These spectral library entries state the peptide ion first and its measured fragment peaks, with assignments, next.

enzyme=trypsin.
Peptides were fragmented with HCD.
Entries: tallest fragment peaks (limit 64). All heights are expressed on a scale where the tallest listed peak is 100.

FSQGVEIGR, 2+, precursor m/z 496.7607
110.072 7
112.088 6 imm R-NH3
113.072 9
120.081 100 imm F
129.103 32
130.087 5
136.076 10
141.066 11
158.093 10 y1-NH3
159.077 17
173.130 7
175.120 52 y1
177.103 21
185.166 40
187.072 16
201.125 7
204.135 5
207.114 15 a2
213.162 6
221.129 44
232.142 8 y2
242.188 5
269.126 8
286.152 23
305.187 15
322.191 11
345.226 11 y3
358.164 19
365.100 8
370.707 10 y7-H2O²⁺
404.230 6
408.202 9
408.536 8
446.223 8
451.222 6
455.235 6
474.270 13 y4
475.279 11
481.906 8
482.241 6
528.272 6
538.266 9
547.778 9
556.284 21
562.297 22
586.323 6
598.297 6
602.794 6
603.298 7
609.292 12
611.308 7
611.802 16
620.313 19
630.360 34 y6
663.340 13
693.848 5
696.334 54
701.393 14
741.392 8 y7-NH3
758.419 14 y7
764.389 17
782.356 25
809.423 13
845.448 15 y8
Certainty: high

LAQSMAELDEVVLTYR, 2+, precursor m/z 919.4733
110.072 80
120.081 68
129.066 8
129.103 69
130.066 9
130.087 13
136.076 90 imm Y
143.119 10
147.114 25
157.134 11 a2
158.093 8 y1-NH3
159.093 21
169.134 10
171.114 9
173.129 8
175.120 57 y1
183.150 38
185.129 11 b2
197.129 24
199.109 11
199.181 9
201.125 12
211.145 22
214.156 15
215.139 22
216.099 9
217.135 12
225.099 8
225.125 13
227.104 14
235.146 19
243.135 10
245.131 12
251.151 12
274.189 100
300.157 9
322.190 17
789.427 11
830.756 8
831.093 8
831.428 10
879.494 9 y7
911.479 13
921.534 29
985.017 17
994.526 17 y8
1009.501 8
1053.553 10
1107.610 14 y9
1109.546 9
1111.504 9
1206.564 12
1236.651 17 y10
1244.717 13
1245.673 18
1246.104 15
1272.719 10
1303.658 14
1304.656 17
1307.686 24 y11
1416.691 9
1417.691 10
1438.730 10 y12
1525.766 10 y13
Certainty: high

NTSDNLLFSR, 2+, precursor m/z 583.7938
110.072 51
120.081 95 imm F
129.067 22
129.103 84
130.087 60
136.076 69
143.082 21
147.113 84
155.082 44
157.134 54
171.077 20
173.129 36
175.120 91 y1
185.129 29
188.104 28 a2
201.124 38
216.099 17 b2
246.183 18
270.073 15
281.665 21
312.180 27
355.163 24
382.151 16
383.158 60
409.221 24 y3
410.184 15
425.264 29
446.181 34
448.257 14
476.235 15
494.318 20
494.818 28
496.243 19
503.694 16
522.307 27 y4
541.235 43
542.827 28
543.329 55
562.323 65
568.224 18
575.305 15
577.229 91
582.012 17
585.836 25
629.354 31
675.408 67
679.387 15
692.881 22
693.382 70
707.333 19
735.427 21
735.926 100
738.371 21
749.433 35 y6
749.924 38
785.462 46
788.494 42
851.456 17
864.463 22 y7
865.411 31
866.382 29
951.492 51 y8
1012.474 15
1069.494 28
Certainty: high

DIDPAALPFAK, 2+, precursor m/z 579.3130
110.072 3
115.087 1
116.071 1
120.081 12 imm F
129.103 8 y1-H2O
130.087 5 y1-NH3
136.076 5
141.103 10 int(PA-CO)
143.119 3
147.114 8 y1
155.082 2
156.102 3
159.093 2
169.098 9 int(PA)
175.120 3
183.114 4
184.097 1
185.093 7 int(DP-CO)
187.145 1
200.140 2 y2-H2O
201.124 100 a2
211.145 2 int(LP)
213.088 5 int(DP)
217.137 6 int(PF-CO)
218.151 11 y2
226.454 1
229.120 20 b2
233.166 1
240.135 13 int(PAA)
245.130 5 int(PF)
284.125 8 int(DPA)
309.109 1
316.167 8 int(PFA)
325.225 4
326.135 1 b3-H2O
334.178 2
344.147 5 b3
353.220 5 int(PAAL)
354.167 1
355.163 9 int(DPAA)
365.221 3 y3
407.746 15 y8²⁺
429.254 1 int(ALPF)
440.256 2
444.262 2 y4-H2O
448.242 1
450.273 2 int(PAALP)
462.273 55 y4
468.247 5
500.289 2
555.293 2
557.346 1
569.355 1
575.357 9 y5
577.350 1
597.347 2
600.348 1
646.395 15 y6
668.382 2
717.432 18 y7
814.484 22 y8
907.475 1
911.532 2
929.512 7 y9
Certainty: high

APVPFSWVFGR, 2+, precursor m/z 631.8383
110.072 29
120.081 73 imm F
127.087 8
129.103 37
130.066 10
130.087 13
136.076 51
141.103 35 a2
143.119 12
147.114 26
155.082 12
157.134 7
158.093 6 y1-NH3
159.077 6
159.092 13 imm W
169.098 71 b2
169.135 14 int(PV-CO)
171.114 9
173.129 11
175.120 30 y1
183.149 10
185.130 8
185.165 15
197.129 14 int(PV)
199.182 7
201.124 11
211.145 10
213.089 6
213.162 7
215.140 9
217.135 20 int(PF-CO)
229.119 5
242.151 18
243.133 7
244.167 5
245.130 12 int(PF)
249.160 10
250.158 5 b3-H2O
260.197 8
268.167 10 b3
278.155 14
327.241 10
332.162 5 int(PFS)
355.235 5
357.181 6
373.192 7 int(SWV)
448.266 6
456.256 6
478.279 6 y4
498.263 10 y8²⁺
613.333 5
614.322 5
651.342 5
664.357 9 y5
737.439 9
751.391 31 y6
764.436 8
863.502 8
898.461 20 y7
978.502 6
991.562 8
995.514 100 y8
1094.586 11 y9
1095.575 8
Certainty: high